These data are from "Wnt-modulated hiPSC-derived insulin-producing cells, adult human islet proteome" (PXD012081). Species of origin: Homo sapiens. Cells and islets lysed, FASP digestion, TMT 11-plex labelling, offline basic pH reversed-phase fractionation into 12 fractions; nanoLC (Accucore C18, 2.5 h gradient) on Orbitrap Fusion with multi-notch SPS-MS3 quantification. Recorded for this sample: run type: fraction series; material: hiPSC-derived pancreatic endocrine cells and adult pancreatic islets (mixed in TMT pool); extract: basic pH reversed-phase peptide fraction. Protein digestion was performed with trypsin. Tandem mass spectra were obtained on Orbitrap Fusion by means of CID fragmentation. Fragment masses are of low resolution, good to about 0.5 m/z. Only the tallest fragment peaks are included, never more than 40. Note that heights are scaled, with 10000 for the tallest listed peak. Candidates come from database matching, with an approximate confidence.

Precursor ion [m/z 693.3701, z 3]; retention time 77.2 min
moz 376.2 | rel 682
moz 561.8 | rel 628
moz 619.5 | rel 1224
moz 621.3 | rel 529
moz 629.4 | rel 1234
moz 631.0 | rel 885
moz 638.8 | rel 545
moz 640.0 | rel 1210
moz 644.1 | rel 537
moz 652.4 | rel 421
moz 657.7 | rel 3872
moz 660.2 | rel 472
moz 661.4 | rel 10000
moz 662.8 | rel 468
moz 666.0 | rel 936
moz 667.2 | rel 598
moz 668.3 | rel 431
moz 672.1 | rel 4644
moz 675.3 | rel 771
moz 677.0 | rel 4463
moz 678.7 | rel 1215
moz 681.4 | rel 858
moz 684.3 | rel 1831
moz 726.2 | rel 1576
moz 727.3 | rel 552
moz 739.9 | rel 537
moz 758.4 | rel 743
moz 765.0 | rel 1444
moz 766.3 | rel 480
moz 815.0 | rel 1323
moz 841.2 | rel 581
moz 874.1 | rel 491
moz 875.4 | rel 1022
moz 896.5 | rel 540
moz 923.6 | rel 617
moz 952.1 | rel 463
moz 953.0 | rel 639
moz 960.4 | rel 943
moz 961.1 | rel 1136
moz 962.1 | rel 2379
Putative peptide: [TMT6plex]-VTGYDK[TMT6plex]DDYLFQR [high, 99%]
Modified residues: a TMT 6/10/11-plex tag on the N-terminus and a TMT 6/10/11-plex tag on K6
Precursor mass error: -0.1 ppm
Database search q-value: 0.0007
Neutral mass: 2077.088 Da
Order not shown by the fragments: T2-D5, F11-R13
Assignments:
561.8  b6^2
619.5  b7^2
657.7  y8^2
677.0  b8^2
726.2  y5
727.3  y5+i
758.4  b9^2
815.0  b10^2
875.4  y12^2